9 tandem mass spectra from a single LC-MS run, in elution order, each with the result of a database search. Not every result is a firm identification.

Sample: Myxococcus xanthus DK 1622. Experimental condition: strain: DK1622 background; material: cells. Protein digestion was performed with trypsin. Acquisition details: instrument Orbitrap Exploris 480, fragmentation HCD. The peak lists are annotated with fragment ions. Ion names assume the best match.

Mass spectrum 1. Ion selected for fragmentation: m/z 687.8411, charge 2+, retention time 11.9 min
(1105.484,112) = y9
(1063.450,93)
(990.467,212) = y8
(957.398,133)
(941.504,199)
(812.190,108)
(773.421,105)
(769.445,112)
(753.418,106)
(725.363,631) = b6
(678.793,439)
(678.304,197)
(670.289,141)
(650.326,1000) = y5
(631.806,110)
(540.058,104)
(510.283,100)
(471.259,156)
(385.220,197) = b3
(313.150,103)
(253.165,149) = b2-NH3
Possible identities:
1. LRDPQDPYNTR | probable

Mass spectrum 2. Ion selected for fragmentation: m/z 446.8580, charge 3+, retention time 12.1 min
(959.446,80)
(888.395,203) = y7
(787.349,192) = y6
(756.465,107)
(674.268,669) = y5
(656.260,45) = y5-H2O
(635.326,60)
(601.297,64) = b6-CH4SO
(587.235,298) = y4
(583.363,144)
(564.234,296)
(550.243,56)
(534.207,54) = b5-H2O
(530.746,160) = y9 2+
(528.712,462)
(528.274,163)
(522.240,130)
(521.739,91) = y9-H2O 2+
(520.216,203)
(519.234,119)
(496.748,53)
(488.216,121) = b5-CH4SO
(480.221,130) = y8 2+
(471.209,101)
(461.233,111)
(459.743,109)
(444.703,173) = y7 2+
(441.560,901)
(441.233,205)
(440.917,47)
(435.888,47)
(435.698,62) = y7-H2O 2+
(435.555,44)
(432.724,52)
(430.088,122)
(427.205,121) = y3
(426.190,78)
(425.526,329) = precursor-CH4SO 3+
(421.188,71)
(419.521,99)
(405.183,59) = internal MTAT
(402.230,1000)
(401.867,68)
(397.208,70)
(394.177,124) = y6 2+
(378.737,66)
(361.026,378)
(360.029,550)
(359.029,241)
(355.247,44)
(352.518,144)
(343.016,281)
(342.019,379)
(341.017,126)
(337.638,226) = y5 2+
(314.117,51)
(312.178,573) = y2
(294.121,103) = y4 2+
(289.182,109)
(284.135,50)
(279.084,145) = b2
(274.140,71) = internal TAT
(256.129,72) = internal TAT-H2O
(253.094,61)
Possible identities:
1. M[+15.9949]MTATLSC[+57.0215]DHR | possible
2. MM[+15.9949]TATLSC[+57.0215]DHR | possible

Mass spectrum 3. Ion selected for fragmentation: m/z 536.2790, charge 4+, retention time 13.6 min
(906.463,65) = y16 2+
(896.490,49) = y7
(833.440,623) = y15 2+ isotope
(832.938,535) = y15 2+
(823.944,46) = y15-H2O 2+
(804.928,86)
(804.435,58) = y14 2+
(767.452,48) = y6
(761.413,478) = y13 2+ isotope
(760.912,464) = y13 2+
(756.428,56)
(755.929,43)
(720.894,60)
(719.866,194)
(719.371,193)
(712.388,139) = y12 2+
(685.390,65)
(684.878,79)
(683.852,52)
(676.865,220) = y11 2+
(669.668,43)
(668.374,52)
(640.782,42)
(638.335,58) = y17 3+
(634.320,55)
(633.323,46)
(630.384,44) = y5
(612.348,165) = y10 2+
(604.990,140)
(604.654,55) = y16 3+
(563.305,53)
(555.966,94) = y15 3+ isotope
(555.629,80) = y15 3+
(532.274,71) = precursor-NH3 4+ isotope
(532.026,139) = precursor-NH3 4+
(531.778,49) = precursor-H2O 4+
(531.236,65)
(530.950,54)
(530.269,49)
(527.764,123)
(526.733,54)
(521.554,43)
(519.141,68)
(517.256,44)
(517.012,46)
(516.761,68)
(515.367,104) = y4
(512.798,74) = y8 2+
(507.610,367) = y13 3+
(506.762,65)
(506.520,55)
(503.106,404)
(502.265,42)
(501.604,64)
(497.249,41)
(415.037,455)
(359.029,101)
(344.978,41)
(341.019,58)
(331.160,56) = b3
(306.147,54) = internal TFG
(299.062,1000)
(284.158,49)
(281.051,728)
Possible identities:
1. TQTFGSPAEAQKEHDKLVR | confident

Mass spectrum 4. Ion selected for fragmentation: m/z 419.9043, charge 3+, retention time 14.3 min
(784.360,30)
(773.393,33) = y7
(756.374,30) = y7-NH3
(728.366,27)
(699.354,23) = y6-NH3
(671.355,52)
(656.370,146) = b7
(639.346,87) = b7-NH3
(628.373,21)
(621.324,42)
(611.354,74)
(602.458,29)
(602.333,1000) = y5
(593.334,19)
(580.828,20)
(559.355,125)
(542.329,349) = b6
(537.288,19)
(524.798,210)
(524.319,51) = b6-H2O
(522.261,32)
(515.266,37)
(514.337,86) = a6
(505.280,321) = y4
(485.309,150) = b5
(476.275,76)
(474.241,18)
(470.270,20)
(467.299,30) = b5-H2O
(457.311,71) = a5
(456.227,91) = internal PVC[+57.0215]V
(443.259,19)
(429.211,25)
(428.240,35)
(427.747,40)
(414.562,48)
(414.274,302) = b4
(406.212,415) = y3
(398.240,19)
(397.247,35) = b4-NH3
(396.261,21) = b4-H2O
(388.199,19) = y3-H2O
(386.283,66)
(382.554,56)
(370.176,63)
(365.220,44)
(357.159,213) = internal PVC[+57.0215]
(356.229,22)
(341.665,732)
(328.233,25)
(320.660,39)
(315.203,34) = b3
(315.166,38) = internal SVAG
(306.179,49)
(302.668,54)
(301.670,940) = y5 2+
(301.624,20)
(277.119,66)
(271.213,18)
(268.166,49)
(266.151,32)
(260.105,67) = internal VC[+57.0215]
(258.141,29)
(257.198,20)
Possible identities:
1. KVSVAGNPVC[+57.0215]VK | confident

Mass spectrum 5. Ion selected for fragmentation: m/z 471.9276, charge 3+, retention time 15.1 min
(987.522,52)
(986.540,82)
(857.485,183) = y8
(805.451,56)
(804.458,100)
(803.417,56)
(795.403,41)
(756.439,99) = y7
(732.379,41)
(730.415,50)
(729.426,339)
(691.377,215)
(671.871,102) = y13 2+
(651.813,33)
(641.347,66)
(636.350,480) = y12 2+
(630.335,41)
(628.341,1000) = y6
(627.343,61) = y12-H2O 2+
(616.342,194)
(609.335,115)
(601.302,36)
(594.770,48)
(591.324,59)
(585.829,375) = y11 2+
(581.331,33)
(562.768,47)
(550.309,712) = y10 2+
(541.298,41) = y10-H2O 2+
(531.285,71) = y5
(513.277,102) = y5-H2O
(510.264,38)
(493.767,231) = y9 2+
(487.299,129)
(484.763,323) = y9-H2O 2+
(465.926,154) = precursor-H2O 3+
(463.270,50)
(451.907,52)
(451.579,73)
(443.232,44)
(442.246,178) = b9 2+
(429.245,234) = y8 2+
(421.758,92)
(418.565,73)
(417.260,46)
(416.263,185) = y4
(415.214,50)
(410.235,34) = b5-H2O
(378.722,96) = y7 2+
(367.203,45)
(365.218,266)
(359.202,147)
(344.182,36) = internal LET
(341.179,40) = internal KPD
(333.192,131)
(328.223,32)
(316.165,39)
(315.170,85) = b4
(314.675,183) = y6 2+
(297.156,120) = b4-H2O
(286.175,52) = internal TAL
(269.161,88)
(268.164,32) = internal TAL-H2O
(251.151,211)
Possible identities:
1. AATALETKPDGLAR | confident

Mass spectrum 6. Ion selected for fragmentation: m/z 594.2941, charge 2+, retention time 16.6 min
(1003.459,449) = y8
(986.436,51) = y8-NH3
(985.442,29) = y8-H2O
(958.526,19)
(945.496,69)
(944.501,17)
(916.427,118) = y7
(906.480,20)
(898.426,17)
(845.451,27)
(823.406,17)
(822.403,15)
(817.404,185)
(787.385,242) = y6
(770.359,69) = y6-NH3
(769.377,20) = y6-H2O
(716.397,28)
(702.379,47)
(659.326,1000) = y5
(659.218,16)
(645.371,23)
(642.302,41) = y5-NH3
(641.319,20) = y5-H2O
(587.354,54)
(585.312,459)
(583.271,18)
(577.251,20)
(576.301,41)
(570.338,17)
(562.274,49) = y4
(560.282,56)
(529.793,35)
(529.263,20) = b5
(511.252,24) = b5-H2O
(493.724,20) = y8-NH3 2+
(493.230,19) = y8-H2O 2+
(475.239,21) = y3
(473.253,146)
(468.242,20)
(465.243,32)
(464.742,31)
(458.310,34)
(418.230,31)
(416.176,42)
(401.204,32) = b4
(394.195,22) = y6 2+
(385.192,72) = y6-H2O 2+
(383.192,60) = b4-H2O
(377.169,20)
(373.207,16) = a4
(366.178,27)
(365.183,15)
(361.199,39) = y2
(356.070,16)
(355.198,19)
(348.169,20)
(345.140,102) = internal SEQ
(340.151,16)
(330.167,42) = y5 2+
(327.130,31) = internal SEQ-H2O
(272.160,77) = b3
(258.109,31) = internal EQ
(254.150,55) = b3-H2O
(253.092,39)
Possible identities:
1. ALSEQPSNWR | confident
Another precursor seems to contribute: ELKDDEGILR (2+), giving y4 458.310, y5 587.354, y6 702.379, y7 817.404, y8 945.496

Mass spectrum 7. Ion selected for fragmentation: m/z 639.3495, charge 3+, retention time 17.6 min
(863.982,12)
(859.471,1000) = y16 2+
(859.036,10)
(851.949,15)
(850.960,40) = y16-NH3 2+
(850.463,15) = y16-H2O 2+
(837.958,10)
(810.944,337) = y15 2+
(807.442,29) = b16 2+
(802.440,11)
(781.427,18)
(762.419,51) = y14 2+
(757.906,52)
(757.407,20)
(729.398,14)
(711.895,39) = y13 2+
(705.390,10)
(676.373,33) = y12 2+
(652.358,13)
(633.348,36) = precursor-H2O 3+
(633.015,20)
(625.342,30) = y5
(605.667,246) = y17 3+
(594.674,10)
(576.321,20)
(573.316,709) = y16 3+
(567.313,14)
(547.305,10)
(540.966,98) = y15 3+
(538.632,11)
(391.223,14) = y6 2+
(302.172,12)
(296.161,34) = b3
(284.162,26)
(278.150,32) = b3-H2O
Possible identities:
1. TPPPTAAGLTVERPPQQR | probable

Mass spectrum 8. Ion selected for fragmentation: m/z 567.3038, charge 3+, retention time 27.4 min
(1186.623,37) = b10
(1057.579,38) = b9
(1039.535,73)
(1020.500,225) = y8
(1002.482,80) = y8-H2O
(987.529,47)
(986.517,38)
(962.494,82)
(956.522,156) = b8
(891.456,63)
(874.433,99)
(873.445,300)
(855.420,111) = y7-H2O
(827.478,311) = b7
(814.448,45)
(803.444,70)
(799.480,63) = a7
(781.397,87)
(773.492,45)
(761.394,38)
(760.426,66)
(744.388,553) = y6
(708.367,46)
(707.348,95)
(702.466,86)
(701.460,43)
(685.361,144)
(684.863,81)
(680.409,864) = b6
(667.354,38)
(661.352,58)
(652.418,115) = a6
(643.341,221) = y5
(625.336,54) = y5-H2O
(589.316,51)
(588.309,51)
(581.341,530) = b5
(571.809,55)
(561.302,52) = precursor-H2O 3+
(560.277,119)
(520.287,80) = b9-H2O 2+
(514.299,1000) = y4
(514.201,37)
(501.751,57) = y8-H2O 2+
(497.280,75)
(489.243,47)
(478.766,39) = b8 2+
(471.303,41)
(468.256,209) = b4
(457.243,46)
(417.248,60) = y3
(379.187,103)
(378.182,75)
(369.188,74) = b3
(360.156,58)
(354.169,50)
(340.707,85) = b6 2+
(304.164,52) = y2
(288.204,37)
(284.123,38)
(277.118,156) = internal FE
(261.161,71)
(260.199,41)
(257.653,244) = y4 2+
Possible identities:
1. RPDVLVFETEPLER | confident

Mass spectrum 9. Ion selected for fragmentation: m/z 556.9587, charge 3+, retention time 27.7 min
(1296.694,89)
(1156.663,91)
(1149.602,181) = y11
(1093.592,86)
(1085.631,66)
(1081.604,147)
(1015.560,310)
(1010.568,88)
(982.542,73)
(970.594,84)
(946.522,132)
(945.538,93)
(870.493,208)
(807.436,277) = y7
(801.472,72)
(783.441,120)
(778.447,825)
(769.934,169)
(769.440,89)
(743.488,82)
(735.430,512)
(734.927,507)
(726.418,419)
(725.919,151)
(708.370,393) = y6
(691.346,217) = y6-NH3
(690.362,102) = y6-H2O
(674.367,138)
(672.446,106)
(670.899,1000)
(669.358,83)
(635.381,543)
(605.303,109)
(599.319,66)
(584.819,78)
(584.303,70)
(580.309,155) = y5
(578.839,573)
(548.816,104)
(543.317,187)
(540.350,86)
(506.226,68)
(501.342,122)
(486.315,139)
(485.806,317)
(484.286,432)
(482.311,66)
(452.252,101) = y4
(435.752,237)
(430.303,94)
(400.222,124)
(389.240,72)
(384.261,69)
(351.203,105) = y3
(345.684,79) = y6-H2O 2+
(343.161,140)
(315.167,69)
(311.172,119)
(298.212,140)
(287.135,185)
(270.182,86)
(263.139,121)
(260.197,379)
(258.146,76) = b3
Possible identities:
1. GTVYVGADVVQQTFGK | probable